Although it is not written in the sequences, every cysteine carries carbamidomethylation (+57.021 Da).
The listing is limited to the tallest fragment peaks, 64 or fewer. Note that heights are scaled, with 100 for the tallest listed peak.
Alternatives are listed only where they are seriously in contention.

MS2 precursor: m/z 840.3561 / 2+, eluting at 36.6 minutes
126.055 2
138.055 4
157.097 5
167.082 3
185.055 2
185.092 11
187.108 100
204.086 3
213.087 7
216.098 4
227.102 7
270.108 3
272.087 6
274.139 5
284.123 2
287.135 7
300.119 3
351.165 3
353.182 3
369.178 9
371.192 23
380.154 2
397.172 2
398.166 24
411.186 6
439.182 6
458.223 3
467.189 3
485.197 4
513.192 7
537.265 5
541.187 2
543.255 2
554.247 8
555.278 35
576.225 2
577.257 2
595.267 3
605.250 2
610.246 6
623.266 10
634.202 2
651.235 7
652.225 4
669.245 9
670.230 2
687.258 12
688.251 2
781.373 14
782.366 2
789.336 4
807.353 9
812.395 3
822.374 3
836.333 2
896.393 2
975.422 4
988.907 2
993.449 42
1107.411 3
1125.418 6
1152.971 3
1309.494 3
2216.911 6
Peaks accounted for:
m/z 187.108: y2 +PA
m/z 274.139: y3 +S
m/z 371.192: y4 +P
m/z 458.223: y5 +S
m/z 555.278: y6 +P
m/z 781.373: y8 +PE
m/z 896.393: y9 +D
m/z 993.449: y10 +P
m/z 687.258: b7
m/z 1125.418: b11
m/z 353.182: y4-H2O
m/z 537.265: y6-H2O
m/z 185.055: b2-H2O
m/z 272.087: b3-H2O
m/z 541.187: b6-H2O
m/z 669.245: b7-H2O
m/z 670.230: b7-NH3
m/z 1107.411: b11-H2O
m/z 157.097: SP-CO internal
m/z 167.082: SP-H2O internal
m/z 185.092: SP internal
m/z 213.087: PD internal
m/z 227.102: PE internal
m/z 270.108: PDG internal
m/z 300.119: SPD internal
m/z 369.178: PSPS internal
m/z 398.166: PDGQ internal
m/z 411.186: PEPS internal
m/z 439.182: PDPE internal
m/z 595.267: PEPSPS internal
m/z 610.246: PDGQPD internal
m/z 623.266: PDPEPS internal
Suggested sequence: DSSPDGQPDPEPSPSPA
Confidence: 99%
Formula: C69H102N18O31 | Calculated monoisotopic mass: 1678.6958 Da | Error: +1.1 ppm | Explained intensity: 77% | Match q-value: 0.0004 | Source protein: Sulfotransferase 2B1 (Sult2b1, O35400) | Organism: Mus musculus | Measured neutral mass: 1678.698 Da

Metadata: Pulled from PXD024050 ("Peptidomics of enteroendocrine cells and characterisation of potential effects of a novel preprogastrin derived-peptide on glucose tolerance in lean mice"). The biological material was derived from Mus musculus. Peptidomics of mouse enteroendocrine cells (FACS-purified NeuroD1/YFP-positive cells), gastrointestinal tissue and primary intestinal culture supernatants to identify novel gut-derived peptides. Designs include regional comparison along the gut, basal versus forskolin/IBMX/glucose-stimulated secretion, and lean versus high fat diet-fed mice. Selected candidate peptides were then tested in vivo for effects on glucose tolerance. Prep note: protease digestion skipped. Acquisition was done on Q Exactive.